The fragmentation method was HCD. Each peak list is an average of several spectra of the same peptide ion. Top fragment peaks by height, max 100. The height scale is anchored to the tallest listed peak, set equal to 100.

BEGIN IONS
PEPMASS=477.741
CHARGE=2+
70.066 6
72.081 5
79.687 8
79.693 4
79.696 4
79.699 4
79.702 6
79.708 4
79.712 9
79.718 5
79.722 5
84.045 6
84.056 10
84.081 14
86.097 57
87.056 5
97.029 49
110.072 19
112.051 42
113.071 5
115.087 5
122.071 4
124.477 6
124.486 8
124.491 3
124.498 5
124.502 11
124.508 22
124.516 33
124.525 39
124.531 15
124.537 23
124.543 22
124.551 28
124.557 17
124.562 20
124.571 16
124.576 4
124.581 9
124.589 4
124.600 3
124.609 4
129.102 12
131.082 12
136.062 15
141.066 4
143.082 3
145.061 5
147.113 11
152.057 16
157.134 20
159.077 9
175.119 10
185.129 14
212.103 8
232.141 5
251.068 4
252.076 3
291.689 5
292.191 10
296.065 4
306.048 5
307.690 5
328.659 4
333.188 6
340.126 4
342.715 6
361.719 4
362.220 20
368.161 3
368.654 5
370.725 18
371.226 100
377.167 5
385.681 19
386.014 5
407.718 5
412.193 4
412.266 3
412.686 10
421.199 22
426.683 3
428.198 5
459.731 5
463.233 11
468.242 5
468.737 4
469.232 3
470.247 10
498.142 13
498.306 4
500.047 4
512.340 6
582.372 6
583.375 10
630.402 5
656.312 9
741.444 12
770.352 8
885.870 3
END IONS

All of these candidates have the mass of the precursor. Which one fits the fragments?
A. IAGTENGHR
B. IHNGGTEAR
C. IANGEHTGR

C, i.e. IANGEHTGR.

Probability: 99%
Peak annotations: y1 = 175.119, y2 = 232.141, y3 = 333.188, y4 = 470.247, y6 = 656.312, y6^2+ = 328.659, y7 = 770.352, y7^2+ = 385.681, y8^2+ = 421.199, b2 = 185.129, y7-NH3^2+ = 377.167, y8-H2O^2+ = 412.193, y8-NH3^2+ = 412.686, a2 = 157.134, parent-H2O^2+ = 468.737, parent-NH3^2+ = 469.232, EHT internal = 368.161, imm E-H2O = 84.045, imm L/I = 86.097, imm N = 87.056, imm H = 110.072